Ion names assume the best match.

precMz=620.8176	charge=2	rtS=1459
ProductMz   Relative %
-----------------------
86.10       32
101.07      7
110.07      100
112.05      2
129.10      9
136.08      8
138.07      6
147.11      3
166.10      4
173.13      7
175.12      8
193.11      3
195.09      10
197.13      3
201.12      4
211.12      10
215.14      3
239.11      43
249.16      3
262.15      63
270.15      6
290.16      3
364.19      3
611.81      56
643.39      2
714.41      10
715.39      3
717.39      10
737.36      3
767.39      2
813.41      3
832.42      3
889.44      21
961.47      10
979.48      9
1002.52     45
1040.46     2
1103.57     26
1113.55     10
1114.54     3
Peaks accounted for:
175.12	y1 +R
262.15	y2 +S
717.39	y6
832.42	y7 +D
889.44	y8 +G
1002.52	y9 +L
1103.57	y10 +T
239.11	b2 +HT
979.48	b9
961.47	b9-H2O
211.12	a2
611.81	precursor-H2O^2
197.13	int TL-H2O
215.14	int TL
86.10	L/I immonium
110.07	H immonium
Sequences that fit: {"HTLGDNLLDSR": 0.99}
Calculated monoisotopic mass: 1239.6208 Da
Share of listed intensity explained: 79%
Backbone bonds with an ion: 7 of 10
Order not shown by the fragments: N6-D9

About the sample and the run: Biological source: Homo sapiens. Sample conditions: run type: fraction series; strain: Hep3B; material: cells; health: hepatocellular carcinoma; method: Q Exactive, data-dependent LC-MS/MS; fraction: fraction 1. Spectra were acquired by HCD fragmentation.